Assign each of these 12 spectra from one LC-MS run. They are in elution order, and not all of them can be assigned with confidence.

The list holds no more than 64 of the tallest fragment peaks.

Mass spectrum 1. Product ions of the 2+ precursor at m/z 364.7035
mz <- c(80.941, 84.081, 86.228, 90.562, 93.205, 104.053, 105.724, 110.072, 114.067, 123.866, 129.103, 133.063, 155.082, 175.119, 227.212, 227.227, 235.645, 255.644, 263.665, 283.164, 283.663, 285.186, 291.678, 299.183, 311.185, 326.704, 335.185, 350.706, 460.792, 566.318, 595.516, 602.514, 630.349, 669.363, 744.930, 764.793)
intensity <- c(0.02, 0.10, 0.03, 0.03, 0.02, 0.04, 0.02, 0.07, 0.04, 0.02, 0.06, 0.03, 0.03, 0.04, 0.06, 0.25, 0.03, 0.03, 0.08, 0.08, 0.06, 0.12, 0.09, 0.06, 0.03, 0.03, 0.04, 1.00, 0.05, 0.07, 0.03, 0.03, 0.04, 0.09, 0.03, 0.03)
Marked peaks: nothing assigned
ID: unknown

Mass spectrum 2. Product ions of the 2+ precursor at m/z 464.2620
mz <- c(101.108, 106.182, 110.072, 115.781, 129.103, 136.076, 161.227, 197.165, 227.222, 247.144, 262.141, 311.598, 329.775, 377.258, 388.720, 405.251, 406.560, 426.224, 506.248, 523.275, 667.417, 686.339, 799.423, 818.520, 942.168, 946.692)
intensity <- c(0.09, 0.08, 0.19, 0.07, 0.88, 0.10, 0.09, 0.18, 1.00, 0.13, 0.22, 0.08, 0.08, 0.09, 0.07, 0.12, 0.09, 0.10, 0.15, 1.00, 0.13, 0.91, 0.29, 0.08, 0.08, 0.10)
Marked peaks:
523.275	y4
262.141	y4^2+
686.339	y5 +Y
799.423	y6 +L
405.251	b3 +KLY
129.103	y1-H2O
506.248	y4-NH3
101.108	a1
377.258	a3
136.076	Y immonium
ID: KLYKC[+45.9877]VK (prob. 55%)

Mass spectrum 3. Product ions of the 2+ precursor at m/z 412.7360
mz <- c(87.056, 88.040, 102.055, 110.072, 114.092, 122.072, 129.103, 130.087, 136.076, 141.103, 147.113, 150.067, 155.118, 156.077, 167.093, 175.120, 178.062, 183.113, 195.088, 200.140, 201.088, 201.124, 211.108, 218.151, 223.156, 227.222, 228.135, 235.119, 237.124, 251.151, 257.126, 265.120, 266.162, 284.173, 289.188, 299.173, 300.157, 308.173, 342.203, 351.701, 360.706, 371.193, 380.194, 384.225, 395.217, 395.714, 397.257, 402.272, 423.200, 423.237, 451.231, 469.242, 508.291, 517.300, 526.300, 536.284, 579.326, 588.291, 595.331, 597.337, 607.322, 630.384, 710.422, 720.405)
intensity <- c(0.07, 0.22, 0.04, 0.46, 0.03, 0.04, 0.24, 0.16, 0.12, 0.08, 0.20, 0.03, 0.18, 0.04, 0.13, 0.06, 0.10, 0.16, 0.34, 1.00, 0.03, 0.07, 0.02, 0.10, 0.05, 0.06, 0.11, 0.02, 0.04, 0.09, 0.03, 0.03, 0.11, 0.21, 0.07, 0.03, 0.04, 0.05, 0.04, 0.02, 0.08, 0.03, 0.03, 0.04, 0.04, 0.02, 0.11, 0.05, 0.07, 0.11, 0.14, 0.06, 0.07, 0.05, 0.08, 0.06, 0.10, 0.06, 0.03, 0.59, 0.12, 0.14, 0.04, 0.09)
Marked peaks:
147.113	y1 +K
218.151	y2 +A
289.188	y3 +A
402.272	y4 +I
517.300	y5 +D
630.384	y6 +L
384.225	y7^2+ +H
195.088	b2 +GH
308.173	b3 +L
423.200	b4 +D
536.284	b5 +I
607.322	b6 +A
129.103	y1-H2O
130.087	y1-NH3
200.140	y2-H2O
201.124	y2-NH3
167.093	a2
508.291	a5
579.326	a6
300.157	internal-DIA
342.203	internal-LDI
371.193	internal-DIAA
88.040	D immonium
110.072	H immonium
ID: GHLDIAAK (prob. 98%)
Source protein: Mitochondrial inner membrane protein OXA1L (oxa1l, F1QFT8)

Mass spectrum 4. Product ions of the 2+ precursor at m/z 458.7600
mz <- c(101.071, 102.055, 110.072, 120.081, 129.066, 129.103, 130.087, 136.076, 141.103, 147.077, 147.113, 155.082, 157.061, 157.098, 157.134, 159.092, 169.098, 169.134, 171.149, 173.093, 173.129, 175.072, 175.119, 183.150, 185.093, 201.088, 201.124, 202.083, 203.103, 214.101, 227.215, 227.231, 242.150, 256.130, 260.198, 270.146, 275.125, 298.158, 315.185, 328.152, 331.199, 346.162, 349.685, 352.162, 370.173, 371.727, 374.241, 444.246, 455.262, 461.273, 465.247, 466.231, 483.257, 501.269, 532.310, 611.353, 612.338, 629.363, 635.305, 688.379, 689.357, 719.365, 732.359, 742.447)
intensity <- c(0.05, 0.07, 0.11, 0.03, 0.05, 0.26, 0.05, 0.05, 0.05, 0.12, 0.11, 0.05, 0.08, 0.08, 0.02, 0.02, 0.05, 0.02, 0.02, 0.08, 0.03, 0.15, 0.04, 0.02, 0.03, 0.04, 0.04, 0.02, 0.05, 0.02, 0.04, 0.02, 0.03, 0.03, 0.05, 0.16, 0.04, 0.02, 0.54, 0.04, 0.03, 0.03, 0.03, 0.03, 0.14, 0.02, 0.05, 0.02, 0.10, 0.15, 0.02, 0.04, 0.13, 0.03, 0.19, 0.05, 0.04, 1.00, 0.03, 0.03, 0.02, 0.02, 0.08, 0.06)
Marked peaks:
147.113	y1 +K
260.198	y2 +L
374.241	y3 +N
461.273	y4 +S
532.310	y5 +A
629.363	y6 +P
315.185	y6^2+
742.447	y7 +L
371.727	y7^2+
175.072	b2 +SS
129.103	y1-H2O
130.087	y1-NH3
444.246	y4-NH3
611.353	y6-H2O
612.338	y6-NH3
157.061	b2-H2O
270.146	b3-H2O
147.077	a2
141.103	internal-PA-CO
169.098	internal-PA
173.129	internal-SL-CO
201.124	internal-SL
202.083	internal-SN
256.130	internal-PAS
370.173	internal-PASN
483.257	internal-PASNL
ID: SSLPASNLK (prob. 99%)
Source protein: Cyclin-dependent kinase 1 (cdk1, Q7T3L7)

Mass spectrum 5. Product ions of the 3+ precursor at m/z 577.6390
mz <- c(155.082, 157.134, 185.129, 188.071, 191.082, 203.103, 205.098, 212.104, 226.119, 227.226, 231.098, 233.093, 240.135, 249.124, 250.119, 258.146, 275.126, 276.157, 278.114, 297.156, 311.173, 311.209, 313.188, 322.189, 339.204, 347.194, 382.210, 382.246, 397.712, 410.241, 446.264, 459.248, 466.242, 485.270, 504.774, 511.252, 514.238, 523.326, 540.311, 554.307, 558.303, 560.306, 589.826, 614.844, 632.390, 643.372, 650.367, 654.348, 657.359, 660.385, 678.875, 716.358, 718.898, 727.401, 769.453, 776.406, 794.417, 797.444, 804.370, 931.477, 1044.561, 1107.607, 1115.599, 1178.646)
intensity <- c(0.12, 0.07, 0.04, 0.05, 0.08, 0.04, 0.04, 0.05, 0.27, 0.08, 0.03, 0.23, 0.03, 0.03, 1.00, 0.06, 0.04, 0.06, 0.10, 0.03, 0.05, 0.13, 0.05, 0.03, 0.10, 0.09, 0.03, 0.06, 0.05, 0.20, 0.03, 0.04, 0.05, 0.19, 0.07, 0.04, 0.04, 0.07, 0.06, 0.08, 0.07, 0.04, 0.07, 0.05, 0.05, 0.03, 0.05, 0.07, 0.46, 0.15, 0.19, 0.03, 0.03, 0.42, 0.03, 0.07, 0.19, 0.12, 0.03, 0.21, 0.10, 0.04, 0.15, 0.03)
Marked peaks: nothing assigned
ID: no reliable match

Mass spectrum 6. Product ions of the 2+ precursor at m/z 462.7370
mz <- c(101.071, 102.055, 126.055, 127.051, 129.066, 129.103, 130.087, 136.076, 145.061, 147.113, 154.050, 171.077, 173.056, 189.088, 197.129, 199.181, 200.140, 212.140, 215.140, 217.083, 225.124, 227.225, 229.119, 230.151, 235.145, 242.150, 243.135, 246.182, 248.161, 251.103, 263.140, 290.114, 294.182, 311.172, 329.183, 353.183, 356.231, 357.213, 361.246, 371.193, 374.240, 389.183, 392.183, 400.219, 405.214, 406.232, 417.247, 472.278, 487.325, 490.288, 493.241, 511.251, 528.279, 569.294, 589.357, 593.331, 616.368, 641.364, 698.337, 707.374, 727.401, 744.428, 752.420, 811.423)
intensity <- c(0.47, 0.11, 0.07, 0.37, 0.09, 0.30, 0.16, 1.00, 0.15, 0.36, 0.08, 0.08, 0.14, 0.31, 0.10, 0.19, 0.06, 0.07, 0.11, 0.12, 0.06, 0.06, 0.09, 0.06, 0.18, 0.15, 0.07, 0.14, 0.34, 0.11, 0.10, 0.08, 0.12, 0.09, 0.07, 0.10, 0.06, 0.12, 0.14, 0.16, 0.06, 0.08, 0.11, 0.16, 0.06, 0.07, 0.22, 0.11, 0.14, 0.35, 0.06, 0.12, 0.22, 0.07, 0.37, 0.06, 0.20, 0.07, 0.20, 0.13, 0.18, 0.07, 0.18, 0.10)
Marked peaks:
147.113	y1 +K
248.161	y2 +T
361.246	y3 +I
490.288	y4 +E
589.357	y5 +V
752.420	y6 +Y
173.056	b2 +GD
129.103	y1-H2O
130.087	y1-NH3
230.151	y2-H2O
472.278	y4-H2O
145.061	a2
392.183	internal-YVE
102.055	E immonium
136.076	Y immonium
ID: GDYVEITK (prob. 95%)
Source protein: Unconventional myosin-Ib (myo1b, A0A8M1RIU5)
Probably co-isolated: KAEAQLQELQVK, 3+, precursor 462.27. Ions: b2 200.140, y2 246.182, b3 329.183, y3 374.240, b4 400.219, y4 487.325, b5 528.279, y5 616.368, b6 641.364, y6 744.428

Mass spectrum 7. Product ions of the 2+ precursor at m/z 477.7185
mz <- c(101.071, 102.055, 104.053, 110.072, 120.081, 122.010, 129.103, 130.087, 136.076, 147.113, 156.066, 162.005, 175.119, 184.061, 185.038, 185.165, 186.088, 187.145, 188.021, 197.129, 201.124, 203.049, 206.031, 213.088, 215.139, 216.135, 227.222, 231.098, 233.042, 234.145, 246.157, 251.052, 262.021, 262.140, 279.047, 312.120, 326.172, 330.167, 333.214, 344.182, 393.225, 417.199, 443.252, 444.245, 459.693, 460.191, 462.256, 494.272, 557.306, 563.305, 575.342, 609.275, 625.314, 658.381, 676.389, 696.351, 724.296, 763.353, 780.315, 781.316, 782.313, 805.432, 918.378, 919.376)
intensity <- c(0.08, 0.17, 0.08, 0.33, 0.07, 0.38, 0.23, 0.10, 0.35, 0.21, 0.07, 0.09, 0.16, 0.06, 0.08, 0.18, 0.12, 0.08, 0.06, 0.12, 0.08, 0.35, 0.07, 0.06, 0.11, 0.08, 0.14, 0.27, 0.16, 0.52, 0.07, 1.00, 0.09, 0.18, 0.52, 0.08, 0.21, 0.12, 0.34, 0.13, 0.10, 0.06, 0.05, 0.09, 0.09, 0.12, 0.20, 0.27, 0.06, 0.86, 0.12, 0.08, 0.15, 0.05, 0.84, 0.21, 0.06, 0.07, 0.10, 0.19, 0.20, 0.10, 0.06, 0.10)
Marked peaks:
147.113	y1 +K
234.145	y2 +S
333.214	y3 +V
462.256	y4 +E
563.305	y5 +T
676.389	y6 +I
805.432	y7 +E
279.047	b2 +C[+45.9877]E
129.103	y1-H2O
130.087	y1-NH3
216.135	y2-H2O
444.245	y4-H2O
658.381	y6-H2O
122.010	a1
251.052	a2
187.145	internal-IT-CO
197.129	internal-IT-H2O
213.088	internal-TE-H2O
215.139	internal-IT
231.098	internal-TE
326.172	internal-EIT-H2O
330.167	internal-TEV
344.182	internal-EIT
417.199	internal-TEVS
443.252	internal-ITEV
102.055	E immonium
ID: C[+45.9877]EITEVSK (prob. 90%)
Source protein: Activator of 90 kDa heat shock protein ATPase homolog 1 (ahsa1b, Q7SXN3)

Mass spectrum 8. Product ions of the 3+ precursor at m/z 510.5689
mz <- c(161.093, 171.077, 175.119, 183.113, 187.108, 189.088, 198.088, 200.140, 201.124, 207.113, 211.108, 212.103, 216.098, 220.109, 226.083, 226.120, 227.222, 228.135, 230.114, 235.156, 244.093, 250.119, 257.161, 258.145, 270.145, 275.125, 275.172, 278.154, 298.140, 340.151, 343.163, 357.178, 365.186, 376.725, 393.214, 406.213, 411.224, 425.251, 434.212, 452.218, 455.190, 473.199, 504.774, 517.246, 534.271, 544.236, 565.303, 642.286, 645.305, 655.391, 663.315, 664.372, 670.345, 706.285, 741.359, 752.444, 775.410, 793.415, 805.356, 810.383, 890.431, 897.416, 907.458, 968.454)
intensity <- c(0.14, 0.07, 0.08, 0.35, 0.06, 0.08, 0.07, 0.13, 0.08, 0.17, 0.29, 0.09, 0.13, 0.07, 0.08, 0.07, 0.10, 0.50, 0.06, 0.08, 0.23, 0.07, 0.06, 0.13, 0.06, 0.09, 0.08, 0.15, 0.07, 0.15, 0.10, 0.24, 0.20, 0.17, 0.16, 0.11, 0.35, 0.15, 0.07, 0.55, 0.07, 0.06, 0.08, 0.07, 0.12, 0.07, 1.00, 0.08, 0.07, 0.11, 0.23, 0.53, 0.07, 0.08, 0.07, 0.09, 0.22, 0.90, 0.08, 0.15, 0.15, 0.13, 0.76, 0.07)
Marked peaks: nothing assigned
ID: unidentified
Seems to contain ions of: LNEVLSSMK, 2+, precursor 510.77. Ions: b2 228.135, y2 278.154, b3 357.178, y3 365.186, y4 452.218, y5 565.303, y6 664.372, y7 793.415, y8 907.458

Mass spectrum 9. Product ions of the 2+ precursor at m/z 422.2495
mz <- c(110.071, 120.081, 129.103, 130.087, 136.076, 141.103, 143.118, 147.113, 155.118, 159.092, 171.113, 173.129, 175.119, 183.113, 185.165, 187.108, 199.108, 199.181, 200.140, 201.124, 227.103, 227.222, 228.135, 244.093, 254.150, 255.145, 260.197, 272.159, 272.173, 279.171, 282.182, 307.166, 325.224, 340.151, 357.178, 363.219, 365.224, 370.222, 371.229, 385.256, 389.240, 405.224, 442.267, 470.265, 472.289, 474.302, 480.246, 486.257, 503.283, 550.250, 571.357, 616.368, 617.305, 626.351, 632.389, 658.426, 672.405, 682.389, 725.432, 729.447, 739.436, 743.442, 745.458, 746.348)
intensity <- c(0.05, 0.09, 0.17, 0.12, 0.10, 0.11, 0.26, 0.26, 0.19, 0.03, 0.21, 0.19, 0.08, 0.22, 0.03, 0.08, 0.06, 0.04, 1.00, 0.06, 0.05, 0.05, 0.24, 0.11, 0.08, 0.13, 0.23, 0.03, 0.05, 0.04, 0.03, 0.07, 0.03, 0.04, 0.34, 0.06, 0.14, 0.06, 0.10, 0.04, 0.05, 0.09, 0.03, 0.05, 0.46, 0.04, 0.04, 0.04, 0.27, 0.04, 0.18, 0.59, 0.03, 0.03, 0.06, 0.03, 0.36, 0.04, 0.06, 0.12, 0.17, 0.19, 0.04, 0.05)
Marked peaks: nothing assigned
ID: no confident match

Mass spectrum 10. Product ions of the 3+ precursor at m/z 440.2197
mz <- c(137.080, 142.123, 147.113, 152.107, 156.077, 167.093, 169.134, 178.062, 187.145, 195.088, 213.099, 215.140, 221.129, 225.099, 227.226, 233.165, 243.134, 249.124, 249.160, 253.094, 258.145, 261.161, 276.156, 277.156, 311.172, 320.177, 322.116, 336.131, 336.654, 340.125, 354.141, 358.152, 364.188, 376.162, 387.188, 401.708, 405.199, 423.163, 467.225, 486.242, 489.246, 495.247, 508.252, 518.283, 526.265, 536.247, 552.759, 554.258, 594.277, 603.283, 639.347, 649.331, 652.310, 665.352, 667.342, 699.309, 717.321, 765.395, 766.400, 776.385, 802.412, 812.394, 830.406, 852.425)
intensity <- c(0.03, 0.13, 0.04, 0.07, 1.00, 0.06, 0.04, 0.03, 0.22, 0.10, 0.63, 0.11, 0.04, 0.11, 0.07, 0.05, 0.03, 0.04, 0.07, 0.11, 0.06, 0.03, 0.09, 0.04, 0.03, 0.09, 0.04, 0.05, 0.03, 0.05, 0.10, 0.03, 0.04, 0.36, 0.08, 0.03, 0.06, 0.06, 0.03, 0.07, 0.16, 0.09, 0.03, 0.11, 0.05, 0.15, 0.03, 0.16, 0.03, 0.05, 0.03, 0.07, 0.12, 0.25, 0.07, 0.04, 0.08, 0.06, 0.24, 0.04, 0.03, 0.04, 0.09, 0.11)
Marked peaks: nothing assigned
ID: no confident match

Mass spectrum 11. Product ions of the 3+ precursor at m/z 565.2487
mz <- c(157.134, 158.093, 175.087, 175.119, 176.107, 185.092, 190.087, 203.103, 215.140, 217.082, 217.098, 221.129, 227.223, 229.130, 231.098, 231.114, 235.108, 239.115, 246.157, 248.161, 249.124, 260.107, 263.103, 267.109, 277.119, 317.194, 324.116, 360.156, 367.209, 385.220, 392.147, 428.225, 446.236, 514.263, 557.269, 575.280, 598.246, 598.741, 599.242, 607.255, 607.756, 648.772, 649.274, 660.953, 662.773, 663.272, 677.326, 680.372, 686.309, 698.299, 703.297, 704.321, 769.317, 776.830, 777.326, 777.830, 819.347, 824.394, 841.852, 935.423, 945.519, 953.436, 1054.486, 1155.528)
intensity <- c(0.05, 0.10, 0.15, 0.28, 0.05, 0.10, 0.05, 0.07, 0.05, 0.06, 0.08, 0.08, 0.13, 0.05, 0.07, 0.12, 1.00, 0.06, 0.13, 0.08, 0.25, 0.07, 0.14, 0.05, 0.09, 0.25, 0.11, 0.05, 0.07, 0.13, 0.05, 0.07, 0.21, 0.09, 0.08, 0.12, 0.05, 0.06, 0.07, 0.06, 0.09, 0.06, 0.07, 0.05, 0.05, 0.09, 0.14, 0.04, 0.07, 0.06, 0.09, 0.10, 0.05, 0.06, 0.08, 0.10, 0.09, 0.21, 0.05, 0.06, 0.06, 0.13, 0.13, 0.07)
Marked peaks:
248.161	y2 +TK
385.220	y3 +H
514.263	y4 +E
677.326	y5 +Y
824.394	y6 +F
953.436	y7 +E
1054.486	y8 +T
1155.528	y9 +T
263.103	b2 +DF
392.147	b3 +E
367.209	y3-H2O
249.124	y4-NH3^2+
935.423	y7-H2O
235.108	a2
ID: DFEFTTEFYEHTK (prob. 90%)
Source protein: Guanine nucleotide-binding protein G(s) subunit alpha (gnas, A0A8M1PZ01)

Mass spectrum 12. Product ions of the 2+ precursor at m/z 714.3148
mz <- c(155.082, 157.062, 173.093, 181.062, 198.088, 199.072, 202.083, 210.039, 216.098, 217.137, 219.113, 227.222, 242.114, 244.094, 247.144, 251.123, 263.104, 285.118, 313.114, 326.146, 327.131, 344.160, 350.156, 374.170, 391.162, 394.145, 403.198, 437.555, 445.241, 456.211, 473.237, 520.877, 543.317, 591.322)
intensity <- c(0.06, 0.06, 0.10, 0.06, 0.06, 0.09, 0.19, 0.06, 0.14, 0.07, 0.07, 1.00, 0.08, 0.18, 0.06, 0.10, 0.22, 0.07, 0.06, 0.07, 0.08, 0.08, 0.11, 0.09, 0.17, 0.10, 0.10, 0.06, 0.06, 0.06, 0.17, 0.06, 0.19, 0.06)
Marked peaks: nothing assigned
ID: no reliable match

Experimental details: Sample: Danio rerio. Digestion enzyme: trypsin. Peptide fragmentation: HCD.